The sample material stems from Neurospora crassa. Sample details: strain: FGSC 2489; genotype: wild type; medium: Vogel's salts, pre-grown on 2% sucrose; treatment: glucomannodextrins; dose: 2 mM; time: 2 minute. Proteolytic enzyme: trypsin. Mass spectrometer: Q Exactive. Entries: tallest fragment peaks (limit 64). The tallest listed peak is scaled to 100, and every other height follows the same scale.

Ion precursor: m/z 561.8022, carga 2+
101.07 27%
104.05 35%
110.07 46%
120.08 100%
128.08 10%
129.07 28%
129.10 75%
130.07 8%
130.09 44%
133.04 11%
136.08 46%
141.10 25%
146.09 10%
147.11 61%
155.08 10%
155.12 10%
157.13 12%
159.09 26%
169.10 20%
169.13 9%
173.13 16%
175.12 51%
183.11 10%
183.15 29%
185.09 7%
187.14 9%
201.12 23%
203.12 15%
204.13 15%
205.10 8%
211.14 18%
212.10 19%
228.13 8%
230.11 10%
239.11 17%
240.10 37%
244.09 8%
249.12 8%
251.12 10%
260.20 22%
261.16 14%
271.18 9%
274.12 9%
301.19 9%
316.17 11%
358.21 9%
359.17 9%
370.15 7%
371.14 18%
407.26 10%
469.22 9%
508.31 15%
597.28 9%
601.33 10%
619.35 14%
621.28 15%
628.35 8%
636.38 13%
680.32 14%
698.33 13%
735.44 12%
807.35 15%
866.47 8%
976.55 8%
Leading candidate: QQMVQTFLK
Confidence in the match: 0.99
Mods: none
Error: -0.4 ppm
Explained intensity: 45%
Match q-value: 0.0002
From protein: Uncharacterized protein (NCU02399, Q7S4N6)
Location: 222-230
Observed mass: 1121.590 Da
Order taken from the database: none
Assignments:
a1 101.07
Imm-M 104.05
Imm-F 120.08
y1-H2O 129.10
y1-NH3 130.09
y1 147.11
b2-H2O 239.11
b2-NH3 240.10
y2 260.20
internal QMV 359.17
b3-H2O 370.15
b3-NH3 371.14
y3 407.26
b4-H2O 469.22
y4 508.31
b5-H2O 597.28
y5-NH3 619.35
y5 636.38
b6-H2O 698.33
y6 735.44
y7 866.47